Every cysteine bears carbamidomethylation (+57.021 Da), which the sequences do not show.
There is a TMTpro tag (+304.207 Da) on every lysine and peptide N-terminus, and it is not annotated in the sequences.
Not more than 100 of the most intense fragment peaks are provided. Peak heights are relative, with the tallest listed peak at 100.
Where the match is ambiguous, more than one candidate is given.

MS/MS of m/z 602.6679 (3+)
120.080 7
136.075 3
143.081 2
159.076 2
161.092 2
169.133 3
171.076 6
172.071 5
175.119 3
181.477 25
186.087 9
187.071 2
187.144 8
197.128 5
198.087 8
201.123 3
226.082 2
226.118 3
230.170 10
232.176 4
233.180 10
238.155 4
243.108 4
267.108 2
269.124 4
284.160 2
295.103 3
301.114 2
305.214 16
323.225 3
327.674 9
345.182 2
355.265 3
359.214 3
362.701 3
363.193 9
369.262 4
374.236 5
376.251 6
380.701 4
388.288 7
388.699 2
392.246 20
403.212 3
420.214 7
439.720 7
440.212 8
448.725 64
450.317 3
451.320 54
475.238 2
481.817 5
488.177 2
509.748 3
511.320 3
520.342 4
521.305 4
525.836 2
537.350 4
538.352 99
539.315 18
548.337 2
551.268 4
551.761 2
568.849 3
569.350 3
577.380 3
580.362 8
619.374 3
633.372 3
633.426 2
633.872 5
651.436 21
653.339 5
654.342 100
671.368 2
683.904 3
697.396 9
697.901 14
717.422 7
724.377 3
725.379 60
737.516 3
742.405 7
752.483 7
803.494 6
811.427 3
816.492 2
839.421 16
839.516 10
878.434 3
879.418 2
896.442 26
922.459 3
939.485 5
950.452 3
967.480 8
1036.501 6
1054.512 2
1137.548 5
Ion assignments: 451.320 is y1 +K, 538.352 is y2 +S, 651.436 is y3 +L, 752.483 is y4 +T, 839.516 is y5 +S, 392.246 is b1 +S, 539.315 is b2 +F, 654.342 is b3 +D, 725.379 is b4 +A, 839.421 is b5 +N, 896.442 is b6 +G, 967.480 is b7 +A, 1054.512 is b8 +S, 520.342 is y2-H2O, 633.426 is y3-H2O, 521.305 is b2-H2O, 878.434 is b6-H2O, 879.418 is b6-NH3, 950.452 is b7-NH3, 1036.501 is b8-H2O, 1137.548 is b9-H2O, 511.320 is a2, 811.427 is a5, 939.485 is a7, 159.076 is internal AS, 172.071 is internal NG, 186.087 is internal AN, 187.071 is internal DA, 201.123 is internal LS, 243.108 is internal ANG, 301.114 is internal DAN, 120.080 is imm(F), 305.214 is whole tag
Candidate peptides:
1) SFDANGASTLSK, 99%
Modified residues: only the fixed ones
Molecular formula: C66[13C]14H130N16[15N]4O26
Precursor error: +0.1 ppm
Intensity explained: 58%
Stretches of unproven order: none

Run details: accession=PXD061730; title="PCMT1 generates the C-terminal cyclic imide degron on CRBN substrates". Species listed for the study: Homo sapiens and Mus musculus. Sample conditions: run type: fraction series; material: hippocampus; tmt channels: wild type and Crbn knockout mice (4 each); fraction: 10. Digested with trypsin. Instrument: Orbitrap Eclipse (fragmentation by HCD).